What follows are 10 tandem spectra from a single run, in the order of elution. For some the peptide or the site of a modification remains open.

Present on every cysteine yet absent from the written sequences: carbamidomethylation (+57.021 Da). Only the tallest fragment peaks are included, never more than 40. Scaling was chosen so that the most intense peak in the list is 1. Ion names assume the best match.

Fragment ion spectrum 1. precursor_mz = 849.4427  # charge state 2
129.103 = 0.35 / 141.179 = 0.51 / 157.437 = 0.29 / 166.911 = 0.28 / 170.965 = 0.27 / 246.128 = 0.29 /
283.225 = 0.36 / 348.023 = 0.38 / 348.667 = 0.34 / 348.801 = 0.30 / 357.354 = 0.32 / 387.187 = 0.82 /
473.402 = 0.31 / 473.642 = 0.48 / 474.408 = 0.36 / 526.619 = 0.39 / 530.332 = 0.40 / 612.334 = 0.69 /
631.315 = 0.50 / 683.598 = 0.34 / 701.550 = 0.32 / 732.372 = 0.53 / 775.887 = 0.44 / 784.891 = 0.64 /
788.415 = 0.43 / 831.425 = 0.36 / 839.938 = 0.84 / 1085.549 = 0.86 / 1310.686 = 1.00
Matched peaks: 788.415 = y7; 1085.549 = y10; 1310.686 = y12; 784.891 = y14 2+; 387.187 = b3; 612.334 = b5; 732.372 = b13 2+; 775.887 = b14 2+; 129.103 = y1-H2O; 839.938 = parent-H2O 2+
Candidates, best first:
1. KEEPKPEAPKEEASK selected as M+1 | 90%
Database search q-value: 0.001
Neutral mass: 1696.871 Da (M+1 peak)

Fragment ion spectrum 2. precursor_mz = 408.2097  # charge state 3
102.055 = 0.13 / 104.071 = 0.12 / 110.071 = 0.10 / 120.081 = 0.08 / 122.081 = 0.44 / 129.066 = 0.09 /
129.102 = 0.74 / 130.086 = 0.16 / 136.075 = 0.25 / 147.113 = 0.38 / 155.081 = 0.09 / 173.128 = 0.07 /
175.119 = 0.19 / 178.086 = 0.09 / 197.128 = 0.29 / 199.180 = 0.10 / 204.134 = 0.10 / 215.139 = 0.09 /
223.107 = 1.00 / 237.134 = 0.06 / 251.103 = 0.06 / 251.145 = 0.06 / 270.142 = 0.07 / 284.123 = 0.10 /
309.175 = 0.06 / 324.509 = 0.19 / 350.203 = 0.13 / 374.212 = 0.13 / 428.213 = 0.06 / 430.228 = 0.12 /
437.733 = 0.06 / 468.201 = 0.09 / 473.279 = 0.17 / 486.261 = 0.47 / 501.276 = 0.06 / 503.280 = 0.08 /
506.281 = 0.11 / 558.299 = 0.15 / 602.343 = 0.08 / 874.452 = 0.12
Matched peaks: 147.113 = y1; 204.134 = y2; 874.452 = y8; 437.733 = y8 2+; 486.261 = y9 2+; 324.509 = y9 3+; 251.103 = b2; 129.102 = y1-H2O; 130.086 = y1-NH3; 223.107 = a2; 284.123 = internal PGE; 102.055 = imm(E); 136.075 = imm(Y)
Candidates, best first:
1. SYPGEKENLGK selected as M+1 | 80%
Neutral mass: 1221.607 Da (M+1 peak)

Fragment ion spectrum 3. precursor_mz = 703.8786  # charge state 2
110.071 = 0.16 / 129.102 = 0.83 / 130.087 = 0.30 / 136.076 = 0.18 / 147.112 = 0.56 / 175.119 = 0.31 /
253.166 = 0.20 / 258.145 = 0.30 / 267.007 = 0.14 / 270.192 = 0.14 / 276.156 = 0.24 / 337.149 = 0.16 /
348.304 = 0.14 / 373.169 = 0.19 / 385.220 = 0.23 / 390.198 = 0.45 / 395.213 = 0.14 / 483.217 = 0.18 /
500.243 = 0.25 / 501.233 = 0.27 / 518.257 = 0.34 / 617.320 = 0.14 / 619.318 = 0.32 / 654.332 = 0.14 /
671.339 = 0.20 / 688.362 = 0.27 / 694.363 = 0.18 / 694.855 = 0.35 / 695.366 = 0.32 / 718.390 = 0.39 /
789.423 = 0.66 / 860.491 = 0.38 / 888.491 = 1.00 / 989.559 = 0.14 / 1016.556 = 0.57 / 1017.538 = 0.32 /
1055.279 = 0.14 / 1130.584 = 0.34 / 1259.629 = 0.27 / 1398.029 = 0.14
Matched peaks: 147.112 = y1; 276.156 = y2; 390.198 = y3; 518.257 = y4; 617.320 = y5; 688.362 = y6; 270.192 = b2; 385.220 = b3; 619.318 = b5; 718.390 = b6; 789.423 = b7; 395.213 = b7 2+; 888.491 = b8; 1016.556 = b9; 1130.584 = b10; 1259.629 = b11; 129.102 = y1-H2O; 130.087 = y1-NH3; 258.145 = y2-H2O; 373.169 = y3-NH3; 500.243 = y4-H2O; 501.233 = y4-NH3; 671.339 = y6-NH3; 253.166 = b2-NH3; 694.363 = parent-H2O 2+; 694.855 = parent-NH3 2+; 136.076 = imm(Y)
Candidates, best first:
1. IRDAYVAVQNEK selected as M+1 | 99%
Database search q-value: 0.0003
Neutral mass: 1405.743 Da (M+1 peak)

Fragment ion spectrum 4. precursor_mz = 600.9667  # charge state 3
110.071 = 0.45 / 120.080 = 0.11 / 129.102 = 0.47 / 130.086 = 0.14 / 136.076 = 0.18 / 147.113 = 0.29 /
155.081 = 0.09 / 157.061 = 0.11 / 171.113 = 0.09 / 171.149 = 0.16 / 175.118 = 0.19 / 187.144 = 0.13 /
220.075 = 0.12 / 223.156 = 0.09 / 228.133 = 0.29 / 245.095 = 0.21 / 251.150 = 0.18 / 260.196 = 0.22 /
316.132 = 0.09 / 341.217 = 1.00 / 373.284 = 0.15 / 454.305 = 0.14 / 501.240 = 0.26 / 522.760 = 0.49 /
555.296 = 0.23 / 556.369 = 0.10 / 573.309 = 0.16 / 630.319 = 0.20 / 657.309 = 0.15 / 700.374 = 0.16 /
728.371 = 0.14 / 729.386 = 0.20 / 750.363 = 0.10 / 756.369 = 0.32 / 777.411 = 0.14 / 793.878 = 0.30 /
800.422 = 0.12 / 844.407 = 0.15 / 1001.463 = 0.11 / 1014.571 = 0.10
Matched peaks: 147.113 = y1; 630.319 = y6; 729.386 = y7; 800.422 = y8; 522.760 = y10 2+; 251.150 = b2; 657.309 = b6; 756.369 = b7; 129.102 = y1-H2O; 130.086 = y1-NH3; 223.156 = a2; 728.371 = a7; 316.132 = internal PM(+15.99)A; 110.071 = imm(H); 136.076 = imm(Y)
Candidates, best first:
1. HLYAN(+0.98)GVPM(+15.99)AVATSSHK selected as M+1 | 85%
Neutral mass: 1799.878 Da (M+1 peak)

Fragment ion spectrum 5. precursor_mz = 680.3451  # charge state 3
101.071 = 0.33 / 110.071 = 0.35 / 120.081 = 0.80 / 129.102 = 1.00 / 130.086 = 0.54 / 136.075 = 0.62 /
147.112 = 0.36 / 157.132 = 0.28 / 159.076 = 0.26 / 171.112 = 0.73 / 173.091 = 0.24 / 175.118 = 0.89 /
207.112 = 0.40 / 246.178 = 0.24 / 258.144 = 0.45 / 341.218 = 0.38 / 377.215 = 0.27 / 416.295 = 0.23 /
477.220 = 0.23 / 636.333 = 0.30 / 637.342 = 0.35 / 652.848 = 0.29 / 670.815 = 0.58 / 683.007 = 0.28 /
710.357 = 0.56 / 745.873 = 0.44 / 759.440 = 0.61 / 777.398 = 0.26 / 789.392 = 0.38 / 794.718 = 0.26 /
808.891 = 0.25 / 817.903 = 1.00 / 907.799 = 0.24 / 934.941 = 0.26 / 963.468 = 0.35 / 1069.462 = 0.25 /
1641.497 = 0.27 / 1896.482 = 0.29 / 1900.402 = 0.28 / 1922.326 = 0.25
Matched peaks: 175.118 = y1; 416.295 = y3; 759.440 = y7; 652.848 = y13 2+; 710.357 = y14 2+; 745.873 = y15 2+; 789.392 = y16 2+; 817.903 = y17 2+; 934.941 = y19 2+; 963.468 = y20 2+; 171.112 = b2; 258.144 = b3; 808.891 = y17-H2O 2+; 159.076 = internal SA; 120.081 = imm(F)
Candidates, best first:
1. LGSFGSAN(+0.98)GSSNSLNSAAIKR | 98%
Error: +2.7 ppm
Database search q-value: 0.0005
Neutral mass: 2038.013 Da

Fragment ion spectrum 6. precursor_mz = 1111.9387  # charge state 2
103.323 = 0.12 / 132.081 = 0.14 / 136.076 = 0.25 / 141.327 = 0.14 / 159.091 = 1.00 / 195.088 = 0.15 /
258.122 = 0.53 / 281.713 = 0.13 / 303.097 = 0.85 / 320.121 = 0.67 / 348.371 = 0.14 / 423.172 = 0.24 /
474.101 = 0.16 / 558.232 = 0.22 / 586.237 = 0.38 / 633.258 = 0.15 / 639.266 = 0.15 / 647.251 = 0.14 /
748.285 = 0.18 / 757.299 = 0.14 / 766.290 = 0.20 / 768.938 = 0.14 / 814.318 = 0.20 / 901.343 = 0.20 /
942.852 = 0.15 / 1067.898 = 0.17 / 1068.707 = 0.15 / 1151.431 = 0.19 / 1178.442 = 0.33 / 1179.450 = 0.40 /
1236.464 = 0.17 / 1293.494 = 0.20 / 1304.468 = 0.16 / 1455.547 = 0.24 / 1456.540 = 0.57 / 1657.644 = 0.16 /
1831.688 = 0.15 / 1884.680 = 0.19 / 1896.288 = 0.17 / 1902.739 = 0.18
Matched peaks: 320.121 = y2; 766.290 = y8; 195.088 = b2; 423.172 = b6; 586.237 = b7; 814.318 = b10; 901.343 = b11; 1178.442 = b14; 1455.547 = b17; 748.285 = y8-H2O; 1884.680 = b23-NH3; 942.852 = b23-NH3 2+; 258.122 = internal AW; 136.076 = imm(Y); 159.091 = imm(W); 1179.450 = b14 13C; 1456.540 = b17 13C
Candidates, best first:
1. HGGGGGYGGNSGGYGGYGGSSSAWD selected as M+2 | 90%
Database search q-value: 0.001
Neutral mass: 2221.863 Da (M+2 peak)

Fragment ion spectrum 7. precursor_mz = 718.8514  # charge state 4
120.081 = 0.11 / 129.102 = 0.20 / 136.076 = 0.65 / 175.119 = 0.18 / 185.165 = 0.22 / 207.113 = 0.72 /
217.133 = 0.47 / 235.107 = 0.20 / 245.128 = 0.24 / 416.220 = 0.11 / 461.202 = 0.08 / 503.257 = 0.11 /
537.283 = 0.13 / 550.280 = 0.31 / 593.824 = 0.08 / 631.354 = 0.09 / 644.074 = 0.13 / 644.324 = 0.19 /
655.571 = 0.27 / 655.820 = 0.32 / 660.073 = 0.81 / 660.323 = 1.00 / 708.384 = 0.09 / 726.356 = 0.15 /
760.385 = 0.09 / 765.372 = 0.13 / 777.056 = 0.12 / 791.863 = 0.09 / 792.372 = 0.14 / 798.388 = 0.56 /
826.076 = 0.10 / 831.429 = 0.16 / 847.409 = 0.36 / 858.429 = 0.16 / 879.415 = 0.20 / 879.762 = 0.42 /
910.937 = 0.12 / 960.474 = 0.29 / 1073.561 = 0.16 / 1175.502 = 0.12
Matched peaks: 175.119 = y1; 503.257 = y4; 631.354 = y5; 831.429 = y7; 416.220 = y7 2+; 960.474 = y8; 1073.561 = y9; 537.283 = y9 2+; 593.824 = y10 2+; 708.384 = y12 2+; 910.937 = y15 2+; 726.356 = y18 3+; 798.388 = y20 3+; 847.409 = y21 3+; 879.762 = y22 3+; 660.073 = y22 4+; 235.107 = b2; 207.113 = a2; 217.133 = internal PF-CO; 245.128 = internal PF; 461.202 = internal PFTD; 120.081 = imm(F); 136.076 = imm(Y); 660.323 = y22 4+ 13C
Candidates, best first:
1. AYPFTDEKVEEM(+15.99)TQILEAEKEAQR selected as M+1 | 98%
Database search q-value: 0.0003
Neutral mass: 2871.376 Da (M+1 peak)

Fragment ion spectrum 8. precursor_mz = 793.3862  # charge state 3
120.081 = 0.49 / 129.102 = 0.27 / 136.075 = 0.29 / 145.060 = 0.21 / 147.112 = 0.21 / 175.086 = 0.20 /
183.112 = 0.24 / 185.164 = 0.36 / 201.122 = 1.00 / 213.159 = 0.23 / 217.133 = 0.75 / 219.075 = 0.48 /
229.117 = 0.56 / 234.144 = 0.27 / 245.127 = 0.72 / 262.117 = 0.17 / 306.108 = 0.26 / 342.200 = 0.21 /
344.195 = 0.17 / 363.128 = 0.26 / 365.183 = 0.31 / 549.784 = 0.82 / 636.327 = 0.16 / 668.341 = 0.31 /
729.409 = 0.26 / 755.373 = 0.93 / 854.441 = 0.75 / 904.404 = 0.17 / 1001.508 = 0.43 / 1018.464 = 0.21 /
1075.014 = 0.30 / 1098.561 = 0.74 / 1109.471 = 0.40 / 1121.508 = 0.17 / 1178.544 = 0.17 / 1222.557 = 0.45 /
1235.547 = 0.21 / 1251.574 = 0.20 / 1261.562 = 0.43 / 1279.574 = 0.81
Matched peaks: 147.112 = y1; 234.144 = y2; 365.183 = y3; 668.341 = y6; 755.373 = y7; 854.441 = y8; 1001.508 = y9; 1098.561 = y10; 549.784 = y10 2+; 1018.464 = y18 2+; 1075.014 = y19 2+; 229.117 = b2; 342.200 = b3; 1121.508 = b9; 1279.574 = b11; 129.102 = y1-H2O; 1261.562 = b11-H2O; 201.122 = a2; 1251.574 = a11; 145.060 = internal SG; 185.164 = internal VL-CO; 213.159 = internal VL; 217.133 = internal PF-CO; 245.127 = internal PF; 344.195 = internal PFV; 120.081 = imm(F); 136.075 = imm(Y)
Candidates, best first:
1. EVLYDRTEDGTPFVSGFVMSK selected as M+1 | 99%
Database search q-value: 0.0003
Neutral mass: 2377.137 Da (M+1 peak)

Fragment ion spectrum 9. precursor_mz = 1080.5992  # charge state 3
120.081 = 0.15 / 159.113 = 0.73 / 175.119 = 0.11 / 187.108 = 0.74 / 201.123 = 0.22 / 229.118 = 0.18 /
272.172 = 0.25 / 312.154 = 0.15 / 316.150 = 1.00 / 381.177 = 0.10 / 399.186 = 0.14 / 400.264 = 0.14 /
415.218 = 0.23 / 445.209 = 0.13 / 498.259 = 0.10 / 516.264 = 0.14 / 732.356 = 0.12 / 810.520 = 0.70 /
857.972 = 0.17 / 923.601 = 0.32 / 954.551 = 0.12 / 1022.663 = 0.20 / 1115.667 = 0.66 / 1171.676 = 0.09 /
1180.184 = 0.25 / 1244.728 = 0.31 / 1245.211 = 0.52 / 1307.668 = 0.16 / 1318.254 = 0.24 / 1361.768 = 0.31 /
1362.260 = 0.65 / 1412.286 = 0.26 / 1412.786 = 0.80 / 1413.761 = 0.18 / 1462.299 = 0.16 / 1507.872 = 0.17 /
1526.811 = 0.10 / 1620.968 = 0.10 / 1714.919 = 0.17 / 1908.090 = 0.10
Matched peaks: 175.119 = y1; 272.172 = y2; 400.264 = y3; 810.520 = y7; 923.601 = y8; 1022.663 = y9; 1507.872 = y14; 1620.968 = y15; 1115.667 = y21 2+; 1180.184 = y22 2+; 1244.728 = y23 2+; 1318.254 = y24 2+; 1361.768 = y25 2+; 1412.286 = y26 2+; 187.108 = b2; 316.150 = b3; 415.218 = b4; 516.264 = b5; 1171.676 = y22-NH3 2+; 498.259 = b5-H2O; 732.356 = b7-H2O; 159.113 = a2; 201.123 = internal VT; 229.118 = internal VE; 120.081 = imm(F); 1362.260 = y25 2+ 13C; 1412.786 = y26 2+ 13C
Candidates, best first:
1. SVEVTSFEEPLLSQALGSQNVVLPTIVKPR selected as M+2 | 99%
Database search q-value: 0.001
Neutral mass: 3238.776 Da (M+2 peak)

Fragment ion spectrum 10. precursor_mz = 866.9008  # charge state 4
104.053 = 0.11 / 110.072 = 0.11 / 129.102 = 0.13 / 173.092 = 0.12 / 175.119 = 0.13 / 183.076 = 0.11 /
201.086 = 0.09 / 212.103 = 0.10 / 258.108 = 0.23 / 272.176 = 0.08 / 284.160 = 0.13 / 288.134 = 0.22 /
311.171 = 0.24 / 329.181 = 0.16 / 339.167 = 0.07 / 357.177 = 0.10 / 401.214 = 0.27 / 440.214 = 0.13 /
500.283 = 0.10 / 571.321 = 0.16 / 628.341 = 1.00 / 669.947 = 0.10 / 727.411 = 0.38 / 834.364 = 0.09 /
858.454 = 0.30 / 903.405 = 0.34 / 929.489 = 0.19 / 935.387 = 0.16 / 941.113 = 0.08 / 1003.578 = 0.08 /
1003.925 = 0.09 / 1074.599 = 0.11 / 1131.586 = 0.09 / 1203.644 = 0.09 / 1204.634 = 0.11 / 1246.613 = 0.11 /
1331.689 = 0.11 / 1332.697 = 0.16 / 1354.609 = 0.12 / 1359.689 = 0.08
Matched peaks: 175.119 = y1; 401.214 = y3; 500.283 = y4; 571.321 = y5; 628.341 = y6; 727.411 = y7; 858.454 = y8; 929.489 = y9; 1131.586 = y11; 1246.613 = y12; 1359.689 = y13; 1354.609 = y24 2+; 903.405 = y24 3+; 201.086 = b2; 258.108 = b3; 357.177 = b4; 1003.925 = b17 2+; 183.076 = b2-H2O; 339.167 = b4-H2O; 440.214 = b5-H2O; 173.092 = a2; 329.181 = a4; 288.134 = internal TW; 104.053 = imm(M); 110.072 = imm(H)
Candidates, best first:
1. EAGVTWIPSNTFSYYDHVLDTTAMVGAVPER + a calcium ion in place of two protons (+37.947 Da) (site open) | 90%
Neutral mass: 3463.574 Da

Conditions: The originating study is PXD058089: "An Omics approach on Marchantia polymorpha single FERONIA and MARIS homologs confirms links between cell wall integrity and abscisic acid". The sample is from Marchantia polymorpha. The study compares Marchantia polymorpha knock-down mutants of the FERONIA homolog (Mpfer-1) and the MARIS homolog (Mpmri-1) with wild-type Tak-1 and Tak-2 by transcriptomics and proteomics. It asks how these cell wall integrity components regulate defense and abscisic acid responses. Sample conditions: run type: fraction series; material: thallus with rhizoids; pooled conditions: Tak-1, Tak-2, Mpfer-1, Mpmri-1; extract: strong cation exchange fractionation; fraction: SCX fraction 8. Digest: trypsin. Setup: Q Exactive Plus, HCD.